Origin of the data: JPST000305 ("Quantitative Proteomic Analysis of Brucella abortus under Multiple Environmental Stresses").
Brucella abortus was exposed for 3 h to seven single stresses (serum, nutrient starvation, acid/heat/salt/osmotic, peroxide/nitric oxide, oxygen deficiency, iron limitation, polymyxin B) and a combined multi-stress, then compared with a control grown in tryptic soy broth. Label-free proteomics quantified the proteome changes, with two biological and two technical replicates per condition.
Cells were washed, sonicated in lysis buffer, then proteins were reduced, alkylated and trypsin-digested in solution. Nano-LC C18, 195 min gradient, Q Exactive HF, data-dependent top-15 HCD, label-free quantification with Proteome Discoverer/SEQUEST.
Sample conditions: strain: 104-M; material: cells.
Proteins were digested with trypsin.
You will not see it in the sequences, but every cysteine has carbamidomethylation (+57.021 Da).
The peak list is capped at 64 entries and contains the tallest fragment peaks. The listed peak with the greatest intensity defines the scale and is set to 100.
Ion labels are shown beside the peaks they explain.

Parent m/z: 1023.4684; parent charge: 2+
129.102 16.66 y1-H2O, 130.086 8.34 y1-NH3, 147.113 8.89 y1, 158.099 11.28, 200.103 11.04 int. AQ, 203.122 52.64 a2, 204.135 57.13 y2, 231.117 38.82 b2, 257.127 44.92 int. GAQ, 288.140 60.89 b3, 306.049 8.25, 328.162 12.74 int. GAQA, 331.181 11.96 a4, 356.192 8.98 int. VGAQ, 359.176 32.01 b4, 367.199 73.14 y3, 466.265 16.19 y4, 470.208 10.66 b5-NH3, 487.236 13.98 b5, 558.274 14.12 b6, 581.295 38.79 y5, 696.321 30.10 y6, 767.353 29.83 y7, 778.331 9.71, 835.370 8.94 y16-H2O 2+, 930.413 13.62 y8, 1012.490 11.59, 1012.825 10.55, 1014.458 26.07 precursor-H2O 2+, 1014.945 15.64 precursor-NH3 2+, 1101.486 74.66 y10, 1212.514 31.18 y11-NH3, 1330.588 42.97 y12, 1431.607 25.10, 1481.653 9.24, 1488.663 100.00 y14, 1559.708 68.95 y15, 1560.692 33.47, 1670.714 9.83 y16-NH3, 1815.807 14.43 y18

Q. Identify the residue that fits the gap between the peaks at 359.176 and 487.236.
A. Difference 128.060, in line with glutamine (Q) (residue mass 128.059).

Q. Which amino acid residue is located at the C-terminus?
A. Lysine, symbol K.

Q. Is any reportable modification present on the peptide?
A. No modification to report.

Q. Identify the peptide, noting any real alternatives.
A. MVGAQAGTTQGNYADDVYGK
Assignment confidence: firm, 99%
Not ruled out: n/a

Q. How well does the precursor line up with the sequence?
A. Calculation gives m/z 1023.4653, hence an error of +3.0 ppm.

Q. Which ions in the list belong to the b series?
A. b2, b3, b4, b5 and b6.